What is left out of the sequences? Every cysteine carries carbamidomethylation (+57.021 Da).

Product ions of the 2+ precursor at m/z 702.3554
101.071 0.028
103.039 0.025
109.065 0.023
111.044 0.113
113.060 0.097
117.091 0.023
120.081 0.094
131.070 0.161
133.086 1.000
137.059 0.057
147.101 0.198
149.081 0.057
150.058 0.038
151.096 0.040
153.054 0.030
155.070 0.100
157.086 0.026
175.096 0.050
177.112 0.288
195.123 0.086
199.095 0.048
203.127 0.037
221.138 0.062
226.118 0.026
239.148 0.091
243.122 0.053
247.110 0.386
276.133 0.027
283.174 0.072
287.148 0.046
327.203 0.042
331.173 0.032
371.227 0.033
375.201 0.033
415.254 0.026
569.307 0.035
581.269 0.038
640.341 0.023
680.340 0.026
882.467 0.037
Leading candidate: EPPQFVALFQPM
Probability: 70%
Interpreted peaks: 101.071 [immonium Q], 120.081 [immonium F], 150.058 [y1], 247.110 [y2], 581.269 [b5-H2O], 680.340 [b6-H2O], 882.467 [b8]

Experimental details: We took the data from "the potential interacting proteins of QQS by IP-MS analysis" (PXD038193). Organism: Arabidopsis thaliana. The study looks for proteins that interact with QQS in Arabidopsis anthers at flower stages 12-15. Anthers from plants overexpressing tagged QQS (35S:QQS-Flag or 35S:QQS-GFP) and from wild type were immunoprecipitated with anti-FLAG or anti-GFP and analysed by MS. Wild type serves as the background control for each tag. Recorded for this sample: material: anthers; time: flower stage 12-15; genotype: QQS overexpression (35S:QQS-GFP); extract: anti-GFP immunoprecipitation. Proteins were subjected to digestion with trypsin. The mass spectrometer used was LTQ, with HCD as the fragmentation method.